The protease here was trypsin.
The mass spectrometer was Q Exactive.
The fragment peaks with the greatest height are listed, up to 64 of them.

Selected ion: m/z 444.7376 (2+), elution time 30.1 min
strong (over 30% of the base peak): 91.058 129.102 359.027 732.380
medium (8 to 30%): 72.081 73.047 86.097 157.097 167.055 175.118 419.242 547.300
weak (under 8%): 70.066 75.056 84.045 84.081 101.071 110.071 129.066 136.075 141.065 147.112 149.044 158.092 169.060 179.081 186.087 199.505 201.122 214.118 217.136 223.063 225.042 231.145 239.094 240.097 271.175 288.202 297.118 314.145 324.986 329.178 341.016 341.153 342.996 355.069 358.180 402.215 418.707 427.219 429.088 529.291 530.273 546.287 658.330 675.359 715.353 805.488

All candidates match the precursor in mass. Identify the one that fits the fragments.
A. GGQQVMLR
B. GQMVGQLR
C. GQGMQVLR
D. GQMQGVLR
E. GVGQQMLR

E fits best. Match counts for b and y ions: 3 for A, 3 for B, 3 for C, 3 for D and 8 for E.

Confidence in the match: almost certain
Peak annotations:
129.10: a2
732.38: y6
72.08: Imm-V
547.30: y4
157.10: b2
86.10: Imm-L/I
175.12: y1
419.24: y3
186.09: GQ internal
288.20: y2
101.07: Imm-Q
715.35: y6-NH3
314.15: GQQ internal
530.27: y4-NH3
658.33: y5-NH3
675.36: y5
84.05: Imm-Q-NH3
529.29: y4-H2O
271.18: y2-NH3
158.09: y1-NH3
358.18: y6-NH3^2
214.12: b3
402.22: y3-NH3